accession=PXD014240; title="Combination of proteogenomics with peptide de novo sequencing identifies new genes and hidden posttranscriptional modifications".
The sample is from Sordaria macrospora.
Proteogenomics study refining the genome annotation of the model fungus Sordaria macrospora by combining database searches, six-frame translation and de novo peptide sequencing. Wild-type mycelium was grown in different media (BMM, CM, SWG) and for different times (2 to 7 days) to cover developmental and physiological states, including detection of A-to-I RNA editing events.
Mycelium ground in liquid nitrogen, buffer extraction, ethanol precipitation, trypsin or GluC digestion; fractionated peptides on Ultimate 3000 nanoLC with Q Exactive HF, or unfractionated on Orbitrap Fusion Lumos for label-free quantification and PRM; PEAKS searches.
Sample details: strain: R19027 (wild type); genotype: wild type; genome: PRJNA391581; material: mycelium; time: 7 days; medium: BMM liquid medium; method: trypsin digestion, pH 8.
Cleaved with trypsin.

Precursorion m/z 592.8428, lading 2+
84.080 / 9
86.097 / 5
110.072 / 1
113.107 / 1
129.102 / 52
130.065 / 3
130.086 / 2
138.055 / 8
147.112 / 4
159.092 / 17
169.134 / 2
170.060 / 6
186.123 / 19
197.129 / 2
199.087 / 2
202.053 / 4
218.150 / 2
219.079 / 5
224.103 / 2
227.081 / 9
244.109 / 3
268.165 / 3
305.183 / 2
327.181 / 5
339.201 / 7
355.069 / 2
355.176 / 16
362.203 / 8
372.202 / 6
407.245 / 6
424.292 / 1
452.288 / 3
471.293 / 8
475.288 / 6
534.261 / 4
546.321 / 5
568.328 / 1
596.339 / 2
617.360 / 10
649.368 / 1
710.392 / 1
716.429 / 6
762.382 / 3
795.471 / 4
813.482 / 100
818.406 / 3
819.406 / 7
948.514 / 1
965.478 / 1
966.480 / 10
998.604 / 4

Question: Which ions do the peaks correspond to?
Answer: 147.112: y1 +K | 218.150: y2 +A | 305.183: y3 +S | 362.203: y4 +G | 475.288: y5 +I | 546.321: y6 +A | 617.360: y7 +A | 716.429: y8 +V | 813.482: y9 +P | 407.245: y9++ | 471.293: y10++ +K | 998.604: y11 +G | 244.109: b2 +WG | 372.202: b3 +K | 568.328: b5 +PV | 710.392: b7 +AA | 129.102: y1-H2O | 130.086: y1-NH3 | 795.471: y9-H2O | 355.176: b3-NH3 | 169.134: internal-PV-CO | 186.123: internal-GK | 197.129: internal-PV | 268.165: internal-PVA | 339.201: internal-PVAA | 452.288: internal-PVAAI | 84.080: K-NH3 immonium | 86.097: L/I immonium | 159.092: W immonium

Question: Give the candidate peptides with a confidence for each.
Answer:
* WGKPVAAIGSAK - 0.99

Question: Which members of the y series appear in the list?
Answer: y1, y2, y3, y4, y5, y6, y7, y8, y9, y10 and y11.